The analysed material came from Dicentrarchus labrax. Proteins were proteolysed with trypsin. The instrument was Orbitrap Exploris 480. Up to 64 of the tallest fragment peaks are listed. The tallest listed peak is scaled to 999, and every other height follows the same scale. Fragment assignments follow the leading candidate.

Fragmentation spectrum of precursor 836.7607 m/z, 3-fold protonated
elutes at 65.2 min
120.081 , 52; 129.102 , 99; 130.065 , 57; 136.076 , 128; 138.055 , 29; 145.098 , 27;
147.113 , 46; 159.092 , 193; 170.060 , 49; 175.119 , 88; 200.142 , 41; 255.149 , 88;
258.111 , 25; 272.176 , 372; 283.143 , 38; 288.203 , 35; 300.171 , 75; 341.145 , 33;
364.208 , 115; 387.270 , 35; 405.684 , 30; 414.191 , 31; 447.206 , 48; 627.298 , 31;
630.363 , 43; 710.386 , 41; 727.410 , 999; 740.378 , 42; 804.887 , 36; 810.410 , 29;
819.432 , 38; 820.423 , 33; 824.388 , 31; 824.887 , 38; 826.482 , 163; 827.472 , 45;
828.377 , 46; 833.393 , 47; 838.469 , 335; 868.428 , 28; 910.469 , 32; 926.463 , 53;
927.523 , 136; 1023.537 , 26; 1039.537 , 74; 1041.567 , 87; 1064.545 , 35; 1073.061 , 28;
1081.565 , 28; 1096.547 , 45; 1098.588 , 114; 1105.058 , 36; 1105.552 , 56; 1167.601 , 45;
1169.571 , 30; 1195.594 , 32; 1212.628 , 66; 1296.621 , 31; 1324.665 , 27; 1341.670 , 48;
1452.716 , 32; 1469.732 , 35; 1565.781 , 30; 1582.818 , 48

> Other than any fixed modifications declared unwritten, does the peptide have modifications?
Yes. Modification(s): oxidation on M3.

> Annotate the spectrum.
ion	m/z
W immonium	159.09
y1	175.12
a2	272.18
y2	288.20
b2	300.17
int. PNE	341.15
y6(2+)	364.21
y3	387.27
b3	447.21
y6-17	710.39
y6	727.41
y7	826.48
b15-17(2+)	833.39
b8	926.46
y8	927.52
b9	1039.54
y9	1041.57
y20-64(2+)	1073.06
y10-17	1081.57
y20-17(2+)	1096.55
y10	1098.59
y20(2+)	1105.06
y20(2+) iso1	1105.55
b10	1167.60
y11	1212.63
y12	1341.67
y13-17	1452.72
y13	1469.73
y14-17	1565.78
y14	1582.82

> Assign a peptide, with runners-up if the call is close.
WIM(+15.99)TAAHVLQENGNTVPNEVLR 99%

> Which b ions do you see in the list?
b2, b3, b8, b9 and b10.

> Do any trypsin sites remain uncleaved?
None were missed.